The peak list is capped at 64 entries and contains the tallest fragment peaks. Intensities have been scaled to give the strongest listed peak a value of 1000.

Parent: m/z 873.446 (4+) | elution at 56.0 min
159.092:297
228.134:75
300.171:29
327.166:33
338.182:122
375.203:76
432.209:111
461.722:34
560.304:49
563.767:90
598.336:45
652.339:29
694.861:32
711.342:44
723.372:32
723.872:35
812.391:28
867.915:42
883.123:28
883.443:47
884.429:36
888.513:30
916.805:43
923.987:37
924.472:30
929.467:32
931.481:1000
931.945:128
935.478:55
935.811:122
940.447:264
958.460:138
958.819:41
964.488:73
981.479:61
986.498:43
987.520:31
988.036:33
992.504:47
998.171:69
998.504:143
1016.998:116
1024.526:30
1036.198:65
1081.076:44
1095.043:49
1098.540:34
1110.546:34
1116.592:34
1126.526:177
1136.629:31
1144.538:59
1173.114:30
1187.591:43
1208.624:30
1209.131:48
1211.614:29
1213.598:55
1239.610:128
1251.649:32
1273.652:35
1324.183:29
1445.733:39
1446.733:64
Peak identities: {"y(2) +YR": 338.182, "y(5) +KAD": 652.339, "y(10)": 1213.598, "y(15)++": 867.915, "y(17)++ +GA": 931.945, "y(18)++ +V": 981.479, "y(19)++ +A": 1016.998, "y(21)++ +GV": 1095.043, "y(23)++ +GQ": 1187.591, "b(2) +LN": 228.134, "b(3) +F": 375.203, "b(10)-H2O": 986.498}
Plausible peptides:
1. LNFIDVGTGSLGQGVAVGAGMAYVGKNFDKADYR | fairly confident, 90%
Mods: none
Theoretical neutral mass: 3489.7351 Da
Cleavages seen: 11 of 33
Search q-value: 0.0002
Protein: transketolase (Tkt, Q9VHN7)
Protein positions: 114-147
Order not shown by the fragments: L1-N2, I4-L11, G12-Q13, G14-V15, G18-A19, G20-V24, G25-D29, K30-D32, Y33-R34

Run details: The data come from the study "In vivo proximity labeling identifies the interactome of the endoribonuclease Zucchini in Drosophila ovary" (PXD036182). Sample from Drosophila melanogaster. The sample: material: ovary; extract: streptavidin-enriched biotinylated peptides. Cleavage enzyme: trypsin. The instrument in this experiment was Orbitrap Eclipse; ions were fragmented by HCD.